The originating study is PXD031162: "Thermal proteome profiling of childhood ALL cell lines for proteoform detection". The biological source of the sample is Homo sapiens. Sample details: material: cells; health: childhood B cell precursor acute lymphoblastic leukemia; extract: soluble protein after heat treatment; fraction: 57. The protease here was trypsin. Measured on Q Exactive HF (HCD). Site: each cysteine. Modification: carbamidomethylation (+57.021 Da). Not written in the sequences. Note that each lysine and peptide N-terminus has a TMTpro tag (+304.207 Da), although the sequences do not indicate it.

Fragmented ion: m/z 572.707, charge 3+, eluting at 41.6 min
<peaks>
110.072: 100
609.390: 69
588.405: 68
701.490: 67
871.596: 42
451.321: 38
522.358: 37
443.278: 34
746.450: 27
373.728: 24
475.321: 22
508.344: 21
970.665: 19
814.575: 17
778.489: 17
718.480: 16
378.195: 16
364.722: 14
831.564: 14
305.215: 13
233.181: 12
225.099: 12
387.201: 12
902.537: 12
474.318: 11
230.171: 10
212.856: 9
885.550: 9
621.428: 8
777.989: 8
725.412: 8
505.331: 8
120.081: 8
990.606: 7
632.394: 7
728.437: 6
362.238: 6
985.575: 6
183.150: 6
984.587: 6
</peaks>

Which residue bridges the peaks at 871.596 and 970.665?
It works out to 99.069, which fits valine (V) (residue mass 99.068).

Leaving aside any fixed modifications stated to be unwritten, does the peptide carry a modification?
Nope.

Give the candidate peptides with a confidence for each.
GLLIIGVHSAK
Confidence: 99%

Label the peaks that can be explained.
451.32 y1 +K; 522.36 y2 +A; 609.39 y3 +S; 746.45 y4 +H; 373.73 y4 2+; 902.54 y6 +GV; 362.24 b1 +G; 475.32 b2 +L; 588.41 b3 +L; 701.49 b4 +I; 814.58 b5 +I; 871.60 b6 +G; 970.67 b7 +V; 505.33 y2-NH3; 728.44 y4-H2O; 364.72 y4-H2O 2+; 225.10 internal-HS; 110.07 H immonium; 305.22 intact tag

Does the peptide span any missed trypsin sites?
No, none.

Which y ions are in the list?
y1, y2, y3, y4 and y6.

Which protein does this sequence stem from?
NHL repeat-containing protein 2 (NHLRC2, Q8NBF2), residues 112 to 122.